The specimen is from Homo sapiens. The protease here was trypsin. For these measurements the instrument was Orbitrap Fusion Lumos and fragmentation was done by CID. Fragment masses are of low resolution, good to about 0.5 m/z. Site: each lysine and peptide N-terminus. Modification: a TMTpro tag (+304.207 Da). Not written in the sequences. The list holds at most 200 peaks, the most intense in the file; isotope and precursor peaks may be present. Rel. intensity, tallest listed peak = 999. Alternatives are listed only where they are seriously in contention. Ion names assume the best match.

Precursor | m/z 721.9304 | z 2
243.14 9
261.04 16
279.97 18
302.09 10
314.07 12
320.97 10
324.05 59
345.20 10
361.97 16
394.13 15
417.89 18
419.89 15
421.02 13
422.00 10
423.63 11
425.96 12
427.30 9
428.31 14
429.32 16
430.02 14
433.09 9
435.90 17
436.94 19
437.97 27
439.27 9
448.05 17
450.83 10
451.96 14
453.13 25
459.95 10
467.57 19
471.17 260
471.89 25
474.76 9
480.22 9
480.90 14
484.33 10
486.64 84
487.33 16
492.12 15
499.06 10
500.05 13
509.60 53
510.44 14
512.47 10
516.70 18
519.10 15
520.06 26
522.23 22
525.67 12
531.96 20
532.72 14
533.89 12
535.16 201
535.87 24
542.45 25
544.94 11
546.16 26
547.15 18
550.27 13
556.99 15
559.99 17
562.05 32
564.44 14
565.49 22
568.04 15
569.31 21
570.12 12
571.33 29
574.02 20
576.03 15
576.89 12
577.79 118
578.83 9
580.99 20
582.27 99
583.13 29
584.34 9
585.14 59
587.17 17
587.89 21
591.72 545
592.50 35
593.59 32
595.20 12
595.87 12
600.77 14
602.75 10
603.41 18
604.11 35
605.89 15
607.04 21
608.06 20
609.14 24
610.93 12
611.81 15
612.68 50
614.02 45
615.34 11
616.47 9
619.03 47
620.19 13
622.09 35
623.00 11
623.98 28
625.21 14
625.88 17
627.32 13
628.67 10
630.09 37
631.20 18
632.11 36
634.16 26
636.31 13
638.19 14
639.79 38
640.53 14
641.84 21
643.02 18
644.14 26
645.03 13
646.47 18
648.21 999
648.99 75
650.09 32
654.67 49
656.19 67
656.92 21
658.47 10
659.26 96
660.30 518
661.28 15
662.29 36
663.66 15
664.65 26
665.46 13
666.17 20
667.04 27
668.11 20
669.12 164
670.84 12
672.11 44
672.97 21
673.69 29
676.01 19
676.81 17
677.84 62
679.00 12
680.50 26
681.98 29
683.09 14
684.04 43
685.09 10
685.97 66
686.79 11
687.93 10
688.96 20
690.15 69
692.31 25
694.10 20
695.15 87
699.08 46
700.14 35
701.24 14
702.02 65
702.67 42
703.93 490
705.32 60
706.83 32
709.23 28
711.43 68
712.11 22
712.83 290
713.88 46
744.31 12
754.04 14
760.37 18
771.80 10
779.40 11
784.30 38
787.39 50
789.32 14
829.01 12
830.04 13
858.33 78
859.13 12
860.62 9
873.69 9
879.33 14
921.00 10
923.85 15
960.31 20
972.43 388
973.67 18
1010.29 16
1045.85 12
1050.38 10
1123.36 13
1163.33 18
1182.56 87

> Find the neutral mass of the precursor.
1441.846 Da, i.e. (m/z − 1.00728) × 2.

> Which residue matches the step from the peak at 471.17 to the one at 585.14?
The step is 113.97; asparagine (N) has residue mass 114.04 and matches it.

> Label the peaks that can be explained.
453.13 y(4)-H2O, 471.17 y(4), 546.16 b(2), 585.14 y(5), 656.19 y(6), 659.26 b(3), 712.83 p-H2O²⁺, 784.30 y(7), 787.39 b(4), 858.33 b(5), 859.13 b(5) 13C, 972.43 b(6), 1182.56 b(8)

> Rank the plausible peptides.
- QLLQANPILE, confident, 98%

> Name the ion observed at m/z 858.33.
The peak at m/z 858.33 comes from b(5), that is, the first 5 residues (QLLQA), charge 1+.